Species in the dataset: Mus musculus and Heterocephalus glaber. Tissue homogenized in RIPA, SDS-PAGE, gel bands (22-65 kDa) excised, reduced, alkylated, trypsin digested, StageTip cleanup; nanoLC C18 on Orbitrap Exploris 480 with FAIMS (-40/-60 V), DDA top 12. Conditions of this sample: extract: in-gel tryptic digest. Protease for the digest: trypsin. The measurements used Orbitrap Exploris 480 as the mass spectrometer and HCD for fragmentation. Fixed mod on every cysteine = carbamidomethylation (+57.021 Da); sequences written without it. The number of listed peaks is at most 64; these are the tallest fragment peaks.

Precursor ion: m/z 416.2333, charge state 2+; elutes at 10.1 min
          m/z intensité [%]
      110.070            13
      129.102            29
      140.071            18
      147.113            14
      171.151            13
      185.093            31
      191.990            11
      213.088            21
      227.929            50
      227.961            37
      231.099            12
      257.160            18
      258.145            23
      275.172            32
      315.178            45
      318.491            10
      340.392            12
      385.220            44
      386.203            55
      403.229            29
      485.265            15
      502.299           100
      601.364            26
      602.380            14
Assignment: ETVVQQK (secure)
Calculated mass: 830.4498 Da; Order not fixed by the main ion series: E1-T2
Peak identities: y1-H2O+ (129.102) | y1+ (147.113) | b2-H2O+ (213.088) | b2+ (231.099) | y2-H2O+ (257.160) | y2-NH3+ (258.145) | y2+ (275.172) | y3-H2O+ (385.220) | y3-NH3+ (386.203) | y3+ (403.229) | y4-NH3+ (485.265) | y4+ (502.299) | y5+ (601.364)